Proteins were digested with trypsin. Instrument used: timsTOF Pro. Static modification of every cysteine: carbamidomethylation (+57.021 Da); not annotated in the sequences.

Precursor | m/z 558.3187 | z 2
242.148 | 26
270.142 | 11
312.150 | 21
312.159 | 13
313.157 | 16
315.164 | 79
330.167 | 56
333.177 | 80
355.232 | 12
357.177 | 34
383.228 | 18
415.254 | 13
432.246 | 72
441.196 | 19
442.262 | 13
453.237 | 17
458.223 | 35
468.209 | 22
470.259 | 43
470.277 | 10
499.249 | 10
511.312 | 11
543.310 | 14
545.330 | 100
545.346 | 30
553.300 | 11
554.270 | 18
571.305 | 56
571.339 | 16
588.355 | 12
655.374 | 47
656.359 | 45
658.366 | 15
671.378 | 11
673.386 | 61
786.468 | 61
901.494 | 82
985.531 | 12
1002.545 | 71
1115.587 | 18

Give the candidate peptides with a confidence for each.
{"LTDLQLVEGK": "confident"}

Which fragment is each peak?
y3+ +EGK (333.177); y4+ +V (432.246); y5+ +L (545.330); y6+ +Q (673.386); y7+ +L (786.468); y8+ +D (901.494); y9+ +T (1002.545); b3+ +LTD (330.167); b5+ +LQ (571.305); y3-H2O+ (315.164); y6-H2O+ (655.374); y6-NH3+ (656.359); y9-NH3+ (985.531); b3-H2O+ (312.159); b5-H2O+ (553.300); a5+ (543.310); internal-LQ (242.148); internal-LQL (355.232); internal-DLQ (357.177); internal-TDLQ (458.223); internal-DLQL (470.259)

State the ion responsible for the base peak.
m/z 545.330, ion y5+, the last 5 residues (LVEGK), charge 1+.

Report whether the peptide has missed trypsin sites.
Zero missed sites.